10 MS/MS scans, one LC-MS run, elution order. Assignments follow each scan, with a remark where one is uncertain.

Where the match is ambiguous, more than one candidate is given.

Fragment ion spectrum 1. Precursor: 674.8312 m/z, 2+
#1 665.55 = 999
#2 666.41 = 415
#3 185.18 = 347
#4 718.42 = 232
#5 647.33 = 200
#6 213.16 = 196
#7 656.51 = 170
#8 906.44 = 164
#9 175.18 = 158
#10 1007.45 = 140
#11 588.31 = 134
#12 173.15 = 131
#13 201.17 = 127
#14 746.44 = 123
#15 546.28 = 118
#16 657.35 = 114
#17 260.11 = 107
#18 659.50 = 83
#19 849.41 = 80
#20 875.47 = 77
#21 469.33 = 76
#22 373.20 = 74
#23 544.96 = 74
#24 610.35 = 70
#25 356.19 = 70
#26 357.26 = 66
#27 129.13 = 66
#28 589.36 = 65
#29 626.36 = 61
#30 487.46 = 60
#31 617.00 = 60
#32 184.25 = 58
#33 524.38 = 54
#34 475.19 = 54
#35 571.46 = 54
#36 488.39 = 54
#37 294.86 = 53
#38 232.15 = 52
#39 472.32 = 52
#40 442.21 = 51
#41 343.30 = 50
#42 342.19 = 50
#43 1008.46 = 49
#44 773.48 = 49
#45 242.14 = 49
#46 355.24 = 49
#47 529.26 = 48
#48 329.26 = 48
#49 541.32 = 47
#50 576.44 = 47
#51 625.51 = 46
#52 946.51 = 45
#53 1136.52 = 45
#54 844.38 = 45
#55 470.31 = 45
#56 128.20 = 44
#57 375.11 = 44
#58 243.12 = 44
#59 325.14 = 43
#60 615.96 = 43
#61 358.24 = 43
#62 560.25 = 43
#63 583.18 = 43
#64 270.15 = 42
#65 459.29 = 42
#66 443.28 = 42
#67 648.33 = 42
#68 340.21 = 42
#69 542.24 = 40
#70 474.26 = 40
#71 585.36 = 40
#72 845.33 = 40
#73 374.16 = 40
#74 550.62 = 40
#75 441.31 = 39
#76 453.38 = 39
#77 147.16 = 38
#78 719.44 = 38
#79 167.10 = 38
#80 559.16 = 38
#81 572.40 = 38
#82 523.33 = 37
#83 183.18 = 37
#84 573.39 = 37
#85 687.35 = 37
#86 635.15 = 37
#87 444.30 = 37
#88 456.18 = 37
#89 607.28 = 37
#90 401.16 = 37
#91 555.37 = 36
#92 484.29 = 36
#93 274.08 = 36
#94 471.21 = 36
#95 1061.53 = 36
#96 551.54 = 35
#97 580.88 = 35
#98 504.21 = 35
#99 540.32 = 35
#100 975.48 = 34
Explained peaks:
175.18 y1+ +R
475.19 y4+ +NAD
546.28 y5+ +A
647.33 y6+ +T
718.42 y7+ +A
849.41 y8+ +M
906.44 y9+ +G
1007.45 y10+ +T
1136.52 y11+ +E
213.16 b2+ +VI
342.19 b3+ +E
443.28 b4+ +T
529.26 y5-NH3+
185.18 a2+
472.32 a5+
665.55 precursor-H2O++
648.33 y6+ isotope
719.44 y7+ isotope
1008.46 y10+ isotope
Interpretation: VIETGMATANADR (0.99)
Modifications: none
Calculated monoisotopic mass: 1347.6453 Da

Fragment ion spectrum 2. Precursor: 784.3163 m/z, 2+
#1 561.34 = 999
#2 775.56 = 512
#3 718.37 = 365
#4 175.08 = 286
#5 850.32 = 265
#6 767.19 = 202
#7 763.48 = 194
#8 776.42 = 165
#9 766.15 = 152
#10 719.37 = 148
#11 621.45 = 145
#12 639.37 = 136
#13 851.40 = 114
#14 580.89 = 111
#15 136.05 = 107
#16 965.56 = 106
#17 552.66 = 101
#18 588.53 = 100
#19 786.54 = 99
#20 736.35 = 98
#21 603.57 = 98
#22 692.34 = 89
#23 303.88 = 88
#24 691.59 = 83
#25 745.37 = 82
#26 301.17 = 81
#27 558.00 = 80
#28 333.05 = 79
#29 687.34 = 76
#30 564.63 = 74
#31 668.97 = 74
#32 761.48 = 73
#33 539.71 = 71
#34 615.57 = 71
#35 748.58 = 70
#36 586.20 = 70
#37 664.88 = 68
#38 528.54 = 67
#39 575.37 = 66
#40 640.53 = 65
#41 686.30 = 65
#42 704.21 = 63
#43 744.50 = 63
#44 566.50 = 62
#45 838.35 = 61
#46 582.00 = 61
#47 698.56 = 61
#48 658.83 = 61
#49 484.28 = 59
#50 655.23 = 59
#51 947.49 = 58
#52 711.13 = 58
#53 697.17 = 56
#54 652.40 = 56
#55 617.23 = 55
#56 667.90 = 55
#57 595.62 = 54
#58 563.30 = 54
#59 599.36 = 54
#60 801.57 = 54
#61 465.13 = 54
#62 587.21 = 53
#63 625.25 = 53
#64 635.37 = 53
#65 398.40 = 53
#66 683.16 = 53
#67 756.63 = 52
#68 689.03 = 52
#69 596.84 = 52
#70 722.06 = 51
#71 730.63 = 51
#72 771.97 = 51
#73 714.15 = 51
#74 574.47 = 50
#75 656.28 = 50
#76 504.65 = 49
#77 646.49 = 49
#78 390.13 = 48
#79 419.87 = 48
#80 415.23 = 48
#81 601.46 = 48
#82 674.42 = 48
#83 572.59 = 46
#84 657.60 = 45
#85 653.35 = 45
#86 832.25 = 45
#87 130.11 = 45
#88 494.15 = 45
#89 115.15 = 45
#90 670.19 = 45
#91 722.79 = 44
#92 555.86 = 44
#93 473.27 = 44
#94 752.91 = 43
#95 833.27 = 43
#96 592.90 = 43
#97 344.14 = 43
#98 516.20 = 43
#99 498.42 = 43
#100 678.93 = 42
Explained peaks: none
Interpretation: no reliable match

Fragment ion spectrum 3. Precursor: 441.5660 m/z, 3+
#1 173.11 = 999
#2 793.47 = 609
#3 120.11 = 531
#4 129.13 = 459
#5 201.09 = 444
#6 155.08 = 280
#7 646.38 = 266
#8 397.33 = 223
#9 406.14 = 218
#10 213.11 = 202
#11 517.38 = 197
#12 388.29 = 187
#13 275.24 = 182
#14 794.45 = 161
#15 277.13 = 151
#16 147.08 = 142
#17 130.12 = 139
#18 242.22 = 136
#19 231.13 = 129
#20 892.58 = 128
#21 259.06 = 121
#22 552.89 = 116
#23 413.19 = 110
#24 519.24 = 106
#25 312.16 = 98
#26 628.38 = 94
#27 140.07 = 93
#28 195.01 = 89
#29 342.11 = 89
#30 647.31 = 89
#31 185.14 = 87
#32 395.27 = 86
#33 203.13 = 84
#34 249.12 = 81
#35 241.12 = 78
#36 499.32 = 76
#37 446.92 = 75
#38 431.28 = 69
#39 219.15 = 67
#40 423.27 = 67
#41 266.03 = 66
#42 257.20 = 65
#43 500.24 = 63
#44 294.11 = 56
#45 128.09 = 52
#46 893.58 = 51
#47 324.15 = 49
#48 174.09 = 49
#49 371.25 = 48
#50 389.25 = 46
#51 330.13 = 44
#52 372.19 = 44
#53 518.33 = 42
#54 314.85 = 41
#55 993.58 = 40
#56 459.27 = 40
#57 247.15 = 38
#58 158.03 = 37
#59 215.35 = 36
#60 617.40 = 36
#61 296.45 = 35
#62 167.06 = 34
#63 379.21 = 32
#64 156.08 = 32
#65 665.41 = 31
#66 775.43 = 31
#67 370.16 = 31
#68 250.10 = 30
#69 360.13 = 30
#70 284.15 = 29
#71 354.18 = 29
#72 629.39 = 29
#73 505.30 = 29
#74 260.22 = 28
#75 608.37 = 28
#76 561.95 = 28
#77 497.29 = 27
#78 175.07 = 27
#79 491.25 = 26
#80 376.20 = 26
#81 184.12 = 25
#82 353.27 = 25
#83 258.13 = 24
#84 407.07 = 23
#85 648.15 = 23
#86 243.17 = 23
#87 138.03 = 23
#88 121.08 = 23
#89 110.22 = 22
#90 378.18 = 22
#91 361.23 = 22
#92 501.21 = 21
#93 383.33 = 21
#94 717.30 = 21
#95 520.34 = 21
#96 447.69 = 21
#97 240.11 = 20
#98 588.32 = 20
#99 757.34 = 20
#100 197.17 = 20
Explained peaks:
147.08 y1+ +K
275.24 y2+ +K
388.29 y3+ +L
517.38 y4+ +E
646.38 y5+ +E
793.47 y6+ +F
397.33 y6++
892.58 y7+ +V
446.92 y7++
993.58 y8+ +T
497.29 y8++
561.95 y9++ +E
201.09 b2+ +AE
330.13 b3+ +E
431.28 b4+ +T
129.13 y1-H2O+
371.25 y3-NH3+
499.32 y4-H2O+
628.38 y5-H2O+
552.89 y9-H2O++
312.16 b3-H2O+
413.19 b4-H2O+
173.11 a2+
120.11 imm F
389.25 y3+ isotope
518.33 y4+ isotope
647.31 y5+ isotope
794.45 y6+ isotope
893.58 y7+ isotope
Interpretation: AEETVFEELKK (0.99)
Modifications: none
Calculated monoisotopic mass: 1321.6765 Da

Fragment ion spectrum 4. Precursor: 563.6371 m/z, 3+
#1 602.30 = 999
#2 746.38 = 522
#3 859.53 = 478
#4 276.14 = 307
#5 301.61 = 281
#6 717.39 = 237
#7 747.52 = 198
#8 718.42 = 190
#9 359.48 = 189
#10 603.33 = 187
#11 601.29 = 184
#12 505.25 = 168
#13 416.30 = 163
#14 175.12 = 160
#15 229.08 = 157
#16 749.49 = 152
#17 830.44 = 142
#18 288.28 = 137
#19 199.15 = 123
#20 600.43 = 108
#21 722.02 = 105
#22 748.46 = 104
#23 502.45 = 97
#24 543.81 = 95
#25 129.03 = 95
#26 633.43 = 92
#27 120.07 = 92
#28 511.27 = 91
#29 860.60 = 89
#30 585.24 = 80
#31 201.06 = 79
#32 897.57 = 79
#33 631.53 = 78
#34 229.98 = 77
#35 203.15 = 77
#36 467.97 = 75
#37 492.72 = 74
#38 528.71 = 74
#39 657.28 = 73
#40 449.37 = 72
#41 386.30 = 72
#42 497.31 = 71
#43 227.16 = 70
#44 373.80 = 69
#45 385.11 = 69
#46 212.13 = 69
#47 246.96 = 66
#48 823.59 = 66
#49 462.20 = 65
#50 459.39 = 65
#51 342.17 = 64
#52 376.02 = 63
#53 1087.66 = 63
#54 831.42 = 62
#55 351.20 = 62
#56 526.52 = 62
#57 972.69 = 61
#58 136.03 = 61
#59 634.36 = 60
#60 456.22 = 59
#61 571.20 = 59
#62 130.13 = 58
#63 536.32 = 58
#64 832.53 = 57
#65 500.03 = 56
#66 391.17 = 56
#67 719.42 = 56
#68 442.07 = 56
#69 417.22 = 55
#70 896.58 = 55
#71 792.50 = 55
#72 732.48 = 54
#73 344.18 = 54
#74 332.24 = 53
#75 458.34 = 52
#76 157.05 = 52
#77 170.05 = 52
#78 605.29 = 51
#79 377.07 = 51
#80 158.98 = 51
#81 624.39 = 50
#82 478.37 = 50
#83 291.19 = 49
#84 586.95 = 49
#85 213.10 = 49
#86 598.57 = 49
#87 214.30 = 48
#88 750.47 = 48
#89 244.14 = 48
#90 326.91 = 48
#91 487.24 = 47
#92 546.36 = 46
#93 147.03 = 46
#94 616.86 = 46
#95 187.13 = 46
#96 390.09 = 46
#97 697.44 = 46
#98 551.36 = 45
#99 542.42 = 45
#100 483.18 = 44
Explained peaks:
175.12 y1+ +R
276.14 y2+ +T
391.17 y3+ +D
505.25 y4+ +N
602.30 y5+ +P
301.61 y5++
717.39 y6+ +D
830.44 y7+ +L
633.43 b5+
746.38 b6+ +L
859.53 b7+ +L
972.69 b8+ +L
1087.66 b9+ +D
585.24 y5-NH3+
136.03 imm Y
603.33 y5+ isotope
747.52 b6+ isotope
831.42 y7+ isotope
860.60 b7+ isotope
Interpretation: LYREALLLDPNDTR (0.98)
Modifications: none
Calculated monoisotopic mass: 1687.8893 Da

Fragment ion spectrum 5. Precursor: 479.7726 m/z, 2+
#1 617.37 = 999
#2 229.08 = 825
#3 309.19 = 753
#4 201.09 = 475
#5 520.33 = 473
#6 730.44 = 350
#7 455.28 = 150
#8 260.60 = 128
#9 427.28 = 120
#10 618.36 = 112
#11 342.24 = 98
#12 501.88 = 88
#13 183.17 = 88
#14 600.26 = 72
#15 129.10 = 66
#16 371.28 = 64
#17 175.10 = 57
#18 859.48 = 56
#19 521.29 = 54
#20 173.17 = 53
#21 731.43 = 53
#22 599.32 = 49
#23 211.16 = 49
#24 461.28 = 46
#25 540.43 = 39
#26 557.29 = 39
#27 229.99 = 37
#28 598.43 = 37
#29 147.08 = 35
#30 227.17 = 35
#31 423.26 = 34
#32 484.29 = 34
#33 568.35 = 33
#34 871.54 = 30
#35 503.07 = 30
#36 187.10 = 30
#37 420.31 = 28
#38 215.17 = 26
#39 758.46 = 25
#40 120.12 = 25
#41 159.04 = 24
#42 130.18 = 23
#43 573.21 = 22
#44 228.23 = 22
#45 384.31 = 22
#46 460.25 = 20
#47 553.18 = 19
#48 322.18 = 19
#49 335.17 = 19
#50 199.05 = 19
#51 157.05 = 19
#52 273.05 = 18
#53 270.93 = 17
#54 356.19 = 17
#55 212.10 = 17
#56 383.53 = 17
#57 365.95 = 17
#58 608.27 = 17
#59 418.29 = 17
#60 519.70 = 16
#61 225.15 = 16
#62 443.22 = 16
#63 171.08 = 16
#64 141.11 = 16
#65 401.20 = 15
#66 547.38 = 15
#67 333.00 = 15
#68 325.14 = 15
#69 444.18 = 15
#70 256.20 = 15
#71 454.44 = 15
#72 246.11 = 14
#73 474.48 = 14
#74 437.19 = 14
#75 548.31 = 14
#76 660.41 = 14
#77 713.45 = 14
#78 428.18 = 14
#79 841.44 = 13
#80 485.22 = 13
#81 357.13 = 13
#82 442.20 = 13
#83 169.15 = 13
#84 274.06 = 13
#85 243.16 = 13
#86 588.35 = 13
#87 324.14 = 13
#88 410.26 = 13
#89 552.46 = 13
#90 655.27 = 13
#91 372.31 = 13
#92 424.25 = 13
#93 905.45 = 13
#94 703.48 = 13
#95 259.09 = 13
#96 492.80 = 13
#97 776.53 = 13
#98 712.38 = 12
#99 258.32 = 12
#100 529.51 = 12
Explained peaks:
175.10 y1+ +R
423.26 y3+ +FT
520.33 y4+ +P
260.60 y4++
617.37 y5+ +P
309.19 y5++
730.44 y6+ +L
859.48 y7+ +E
229.08 b2+ +VE
342.24 b3+ +L
599.32 y5-H2O+
600.26 y5-NH3+
211.16 b2-H2O+
201.09 a2+
120.12 imm F
424.25 y3+ isotope
521.29 y4+ isotope
618.36 y5+ isotope
731.43 y6+ isotope
Interpretation: VELPPFTR (0.95)
Modifications: none
Calculated monoisotopic mass: 957.5284 Da

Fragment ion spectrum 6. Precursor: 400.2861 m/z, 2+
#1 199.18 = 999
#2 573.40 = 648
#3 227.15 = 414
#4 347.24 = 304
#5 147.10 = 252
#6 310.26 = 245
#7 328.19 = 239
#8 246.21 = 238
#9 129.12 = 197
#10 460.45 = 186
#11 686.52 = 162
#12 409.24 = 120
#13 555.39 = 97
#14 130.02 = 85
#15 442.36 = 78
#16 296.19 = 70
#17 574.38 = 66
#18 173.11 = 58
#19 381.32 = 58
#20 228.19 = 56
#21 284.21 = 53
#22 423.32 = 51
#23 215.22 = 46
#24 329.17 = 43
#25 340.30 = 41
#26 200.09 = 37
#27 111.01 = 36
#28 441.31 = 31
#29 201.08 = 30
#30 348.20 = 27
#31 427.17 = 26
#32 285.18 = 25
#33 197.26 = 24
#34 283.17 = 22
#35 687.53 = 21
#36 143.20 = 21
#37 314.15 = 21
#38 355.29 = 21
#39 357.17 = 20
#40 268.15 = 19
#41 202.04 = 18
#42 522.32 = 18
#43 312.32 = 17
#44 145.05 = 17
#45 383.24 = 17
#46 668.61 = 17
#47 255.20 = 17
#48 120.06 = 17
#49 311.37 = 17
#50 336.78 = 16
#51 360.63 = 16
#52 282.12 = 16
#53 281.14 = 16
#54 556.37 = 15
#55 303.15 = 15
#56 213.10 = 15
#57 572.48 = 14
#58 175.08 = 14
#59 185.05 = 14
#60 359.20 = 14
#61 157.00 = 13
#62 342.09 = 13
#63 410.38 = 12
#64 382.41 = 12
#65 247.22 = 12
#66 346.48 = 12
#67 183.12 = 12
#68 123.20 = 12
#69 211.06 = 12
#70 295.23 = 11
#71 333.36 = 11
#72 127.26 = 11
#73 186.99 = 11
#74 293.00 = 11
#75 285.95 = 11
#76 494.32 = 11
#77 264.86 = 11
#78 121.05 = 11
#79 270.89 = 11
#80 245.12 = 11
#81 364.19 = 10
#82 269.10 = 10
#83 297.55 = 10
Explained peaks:
147.10 y1+ +K
246.21 y2+ +V
347.24 y3+ +T
460.45 y4+ +L
573.40 y5+ +L
686.52 y6+ +I
227.15 b2+ +II
340.30 b3+ +L
129.12 y1-H2O+
442.36 y4-H2O+
555.39 y5-H2O+
199.18 a2+
574.38 y5+ isotope
687.53 y6+ isotope
Interpretation: IILLTVK (0.95)
Modifications: none
Calculated monoisotopic mass: 798.5579 Da

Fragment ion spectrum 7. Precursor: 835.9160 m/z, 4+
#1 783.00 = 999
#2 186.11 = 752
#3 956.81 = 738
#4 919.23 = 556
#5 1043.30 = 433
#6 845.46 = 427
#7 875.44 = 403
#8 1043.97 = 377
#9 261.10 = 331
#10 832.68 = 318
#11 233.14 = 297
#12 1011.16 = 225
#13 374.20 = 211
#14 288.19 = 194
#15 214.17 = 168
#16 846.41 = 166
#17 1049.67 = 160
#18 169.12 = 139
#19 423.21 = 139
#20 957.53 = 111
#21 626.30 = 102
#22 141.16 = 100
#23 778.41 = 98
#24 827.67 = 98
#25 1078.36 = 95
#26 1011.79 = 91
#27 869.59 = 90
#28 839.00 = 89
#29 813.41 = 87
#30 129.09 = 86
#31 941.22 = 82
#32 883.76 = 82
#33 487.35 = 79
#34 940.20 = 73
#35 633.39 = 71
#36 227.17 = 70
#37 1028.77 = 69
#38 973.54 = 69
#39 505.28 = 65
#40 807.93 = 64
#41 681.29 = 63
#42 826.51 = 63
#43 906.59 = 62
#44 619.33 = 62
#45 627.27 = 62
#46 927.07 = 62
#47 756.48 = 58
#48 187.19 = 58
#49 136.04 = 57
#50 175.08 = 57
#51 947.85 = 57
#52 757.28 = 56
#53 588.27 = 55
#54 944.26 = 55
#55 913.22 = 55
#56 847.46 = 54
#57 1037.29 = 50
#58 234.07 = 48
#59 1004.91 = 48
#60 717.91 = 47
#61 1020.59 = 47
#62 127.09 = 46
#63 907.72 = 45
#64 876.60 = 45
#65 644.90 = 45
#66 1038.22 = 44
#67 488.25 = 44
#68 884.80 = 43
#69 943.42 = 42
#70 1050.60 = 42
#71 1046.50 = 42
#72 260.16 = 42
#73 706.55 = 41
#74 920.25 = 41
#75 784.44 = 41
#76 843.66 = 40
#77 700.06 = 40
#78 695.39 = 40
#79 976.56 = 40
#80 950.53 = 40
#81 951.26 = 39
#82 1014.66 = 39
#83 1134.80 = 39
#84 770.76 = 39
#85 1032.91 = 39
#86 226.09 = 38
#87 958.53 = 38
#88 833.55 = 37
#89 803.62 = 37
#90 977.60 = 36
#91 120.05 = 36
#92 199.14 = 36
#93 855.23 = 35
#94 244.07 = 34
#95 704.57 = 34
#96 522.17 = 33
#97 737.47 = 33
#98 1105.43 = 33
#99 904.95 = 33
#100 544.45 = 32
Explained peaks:
175.08 y1+ +R
288.19 y2+ +I
619.33 y5+ +MAE
845.46 y7+ +PE
423.21 y7++
973.54 y8+ +K
1049.67 y17++
813.41 y21+++
832.68 y22+++ +G
875.44 y23+++ +Q
919.23 y24+++ +M
956.81 y25+++ +L
1011.16 y26+++ +Y
1043.30 y27+++ +P
214.17 b2+ +NV
186.11 a2+
136.04 imm Y
Interpretation: NVPYLMQGGLGLPDRDYYLSDKPEMAEIR (0.99)
Modifications: none
Calculated monoisotopic mass: 3339.6268 Da

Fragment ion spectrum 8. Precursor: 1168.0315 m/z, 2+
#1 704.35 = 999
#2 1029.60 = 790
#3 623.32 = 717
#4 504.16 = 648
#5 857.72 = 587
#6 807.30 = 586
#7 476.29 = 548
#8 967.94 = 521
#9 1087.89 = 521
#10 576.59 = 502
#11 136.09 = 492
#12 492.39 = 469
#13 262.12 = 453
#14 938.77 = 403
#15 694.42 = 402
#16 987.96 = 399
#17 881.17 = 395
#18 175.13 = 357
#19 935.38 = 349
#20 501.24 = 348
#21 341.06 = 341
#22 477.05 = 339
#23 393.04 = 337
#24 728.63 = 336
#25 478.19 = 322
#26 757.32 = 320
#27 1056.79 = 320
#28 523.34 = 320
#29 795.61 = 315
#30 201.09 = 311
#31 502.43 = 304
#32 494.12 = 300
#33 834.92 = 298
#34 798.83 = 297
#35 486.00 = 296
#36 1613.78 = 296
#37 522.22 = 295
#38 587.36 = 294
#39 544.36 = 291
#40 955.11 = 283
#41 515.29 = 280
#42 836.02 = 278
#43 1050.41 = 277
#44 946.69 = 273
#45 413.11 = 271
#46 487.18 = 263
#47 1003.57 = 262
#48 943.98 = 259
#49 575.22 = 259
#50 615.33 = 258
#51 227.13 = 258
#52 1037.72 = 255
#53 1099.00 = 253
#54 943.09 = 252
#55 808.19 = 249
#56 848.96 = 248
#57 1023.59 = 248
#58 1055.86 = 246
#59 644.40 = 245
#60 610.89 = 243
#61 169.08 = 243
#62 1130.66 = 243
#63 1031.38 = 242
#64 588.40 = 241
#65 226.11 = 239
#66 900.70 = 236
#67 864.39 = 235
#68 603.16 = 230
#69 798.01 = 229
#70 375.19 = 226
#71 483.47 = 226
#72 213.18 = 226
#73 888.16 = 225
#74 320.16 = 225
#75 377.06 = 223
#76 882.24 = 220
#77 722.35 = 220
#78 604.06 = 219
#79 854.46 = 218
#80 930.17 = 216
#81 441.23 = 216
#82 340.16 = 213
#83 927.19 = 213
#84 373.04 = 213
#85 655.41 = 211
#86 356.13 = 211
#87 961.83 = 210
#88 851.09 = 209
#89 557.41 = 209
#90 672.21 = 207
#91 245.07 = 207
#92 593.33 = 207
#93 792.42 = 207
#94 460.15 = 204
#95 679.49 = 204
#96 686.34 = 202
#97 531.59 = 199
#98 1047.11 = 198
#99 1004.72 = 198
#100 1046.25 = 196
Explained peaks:
175.13 y1+ +R
262.12 y2+ +S
375.19 y3+ +I
623.32 y5+ +TF
694.42 y6+ +A
1029.60 y9+ +GDY
1613.78 y14+
807.30 y14++
1046.25 y19++
245.07 b2+ +ED
722.35 b7+
227.13 b2-H2O+
341.06 b4-H2O+
504.16 b5-H2O+
603.16 b6-H2O+
704.35 b7-H2O+
593.33 a6+
522.22 b5+ or y4+
136.09 imm Y
Interpretation: EDGGYVTPVEC(+57.02)VGDYATFISR (0.90); else EDGGYVTPVEC(+57.02)VGDYAFTISR (0.10)
Modifications: carbamidomethylation on C11
Calculated monoisotopic mass: 2334.0474 Da

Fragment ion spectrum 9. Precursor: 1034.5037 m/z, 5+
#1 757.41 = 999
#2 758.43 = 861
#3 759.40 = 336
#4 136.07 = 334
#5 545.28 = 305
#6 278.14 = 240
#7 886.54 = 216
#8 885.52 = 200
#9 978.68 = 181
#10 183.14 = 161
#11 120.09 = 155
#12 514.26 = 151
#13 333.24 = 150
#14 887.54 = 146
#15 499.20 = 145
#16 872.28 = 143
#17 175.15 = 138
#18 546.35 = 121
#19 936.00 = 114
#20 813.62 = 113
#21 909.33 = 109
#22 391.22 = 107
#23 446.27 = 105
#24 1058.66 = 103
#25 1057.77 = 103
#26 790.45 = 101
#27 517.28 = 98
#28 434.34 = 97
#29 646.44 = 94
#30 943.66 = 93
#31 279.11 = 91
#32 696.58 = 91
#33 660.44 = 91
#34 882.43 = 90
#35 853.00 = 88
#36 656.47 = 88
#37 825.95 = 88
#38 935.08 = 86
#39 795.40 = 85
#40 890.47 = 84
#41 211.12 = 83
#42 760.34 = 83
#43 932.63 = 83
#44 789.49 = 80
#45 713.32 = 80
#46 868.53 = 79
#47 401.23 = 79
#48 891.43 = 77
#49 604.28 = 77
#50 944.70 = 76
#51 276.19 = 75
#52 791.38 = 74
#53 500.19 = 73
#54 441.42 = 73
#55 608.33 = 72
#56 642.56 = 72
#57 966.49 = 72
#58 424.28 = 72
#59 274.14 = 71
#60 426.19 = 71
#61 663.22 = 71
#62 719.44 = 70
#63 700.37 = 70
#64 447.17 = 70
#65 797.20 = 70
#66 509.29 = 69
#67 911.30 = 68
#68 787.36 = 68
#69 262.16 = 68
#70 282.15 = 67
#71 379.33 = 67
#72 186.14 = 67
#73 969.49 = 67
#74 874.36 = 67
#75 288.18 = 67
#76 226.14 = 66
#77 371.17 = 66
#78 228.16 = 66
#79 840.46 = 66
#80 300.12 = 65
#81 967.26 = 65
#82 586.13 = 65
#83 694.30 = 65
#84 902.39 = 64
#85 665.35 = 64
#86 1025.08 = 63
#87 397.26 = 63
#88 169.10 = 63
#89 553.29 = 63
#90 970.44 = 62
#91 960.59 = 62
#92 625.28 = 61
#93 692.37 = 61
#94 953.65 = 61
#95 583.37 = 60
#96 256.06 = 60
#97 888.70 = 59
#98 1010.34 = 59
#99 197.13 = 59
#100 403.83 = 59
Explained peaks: none
Interpretation: no confident match

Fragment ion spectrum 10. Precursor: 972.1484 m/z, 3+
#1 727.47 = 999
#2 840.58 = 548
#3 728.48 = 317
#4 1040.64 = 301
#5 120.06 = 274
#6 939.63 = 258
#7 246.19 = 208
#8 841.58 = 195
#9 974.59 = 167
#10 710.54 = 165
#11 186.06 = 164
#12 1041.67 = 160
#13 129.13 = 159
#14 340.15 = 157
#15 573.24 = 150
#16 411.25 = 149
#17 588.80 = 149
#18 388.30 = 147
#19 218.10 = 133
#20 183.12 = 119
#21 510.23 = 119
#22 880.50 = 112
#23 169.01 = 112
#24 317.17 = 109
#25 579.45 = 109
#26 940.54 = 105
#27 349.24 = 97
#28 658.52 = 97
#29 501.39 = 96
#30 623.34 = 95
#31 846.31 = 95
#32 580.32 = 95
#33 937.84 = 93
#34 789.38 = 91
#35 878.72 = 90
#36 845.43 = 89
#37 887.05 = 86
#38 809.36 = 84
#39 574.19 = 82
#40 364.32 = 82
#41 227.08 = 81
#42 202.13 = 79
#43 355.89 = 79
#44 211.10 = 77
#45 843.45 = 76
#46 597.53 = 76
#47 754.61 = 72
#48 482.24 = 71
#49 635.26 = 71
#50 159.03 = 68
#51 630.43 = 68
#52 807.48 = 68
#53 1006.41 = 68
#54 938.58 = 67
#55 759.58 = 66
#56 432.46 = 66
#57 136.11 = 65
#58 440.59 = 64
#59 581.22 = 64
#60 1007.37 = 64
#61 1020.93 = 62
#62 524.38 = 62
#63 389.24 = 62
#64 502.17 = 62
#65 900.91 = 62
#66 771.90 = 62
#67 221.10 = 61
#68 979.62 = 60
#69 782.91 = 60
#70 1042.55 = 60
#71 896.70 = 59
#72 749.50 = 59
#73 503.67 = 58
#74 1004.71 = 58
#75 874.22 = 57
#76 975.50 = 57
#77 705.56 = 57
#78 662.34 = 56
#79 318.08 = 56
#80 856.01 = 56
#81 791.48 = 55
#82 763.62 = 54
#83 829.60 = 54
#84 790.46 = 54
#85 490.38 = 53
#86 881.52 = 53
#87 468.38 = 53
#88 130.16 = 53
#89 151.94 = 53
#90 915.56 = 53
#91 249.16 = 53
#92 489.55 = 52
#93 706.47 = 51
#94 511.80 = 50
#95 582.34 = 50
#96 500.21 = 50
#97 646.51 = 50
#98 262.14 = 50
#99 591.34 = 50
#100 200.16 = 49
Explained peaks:
218.10 y2+ +AK
317.17 y3+ +V
388.30 y4+ +A
501.39 y5+ +I
630.43 y6+ +E
727.47 y7+ +P
364.32 y7++
840.58 y8+ +L
939.63 y9+ +V
1040.64 y10+ +T
186.06 b2+ +GQ
843.45 b7+
974.59 b8+ +M
807.48 b14++
937.84 b16++ +NF
129.13 y1-H2O+
200.16 y2-H2O+
169.01 b2-NH3+
662.34 b6-H2O+
120.06 imm F
136.11 imm Y
728.48 y7+ isotope
841.58 y8+ isotope
940.54 y9+ isotope
975.50 b8+ isotope
1041.67 y10+ isotope
Interpretation: GQPIFHYMGC(+57.02)STFSNFTVLPEIAVAK (0.99)
Modifications: carbamidomethylation on C10
Calculated monoisotopic mass: 2913.4194 Da

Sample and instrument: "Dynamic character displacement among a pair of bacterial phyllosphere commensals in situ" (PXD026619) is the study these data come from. Species listed for the study: Rhizobium sp. Leaf68 and Sphingomonas sp. Leaf257. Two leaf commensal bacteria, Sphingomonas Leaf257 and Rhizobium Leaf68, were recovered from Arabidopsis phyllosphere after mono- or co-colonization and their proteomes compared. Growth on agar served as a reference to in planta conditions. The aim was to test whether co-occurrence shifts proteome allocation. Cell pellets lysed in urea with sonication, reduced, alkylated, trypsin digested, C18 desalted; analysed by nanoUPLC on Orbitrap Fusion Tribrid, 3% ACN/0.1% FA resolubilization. Protein cleavage by trypsin. Which instrument and fragmentation? Orbitrap Fusion and HCD. Fragments were measured at unit resolution, so match them within 0.5 m/z.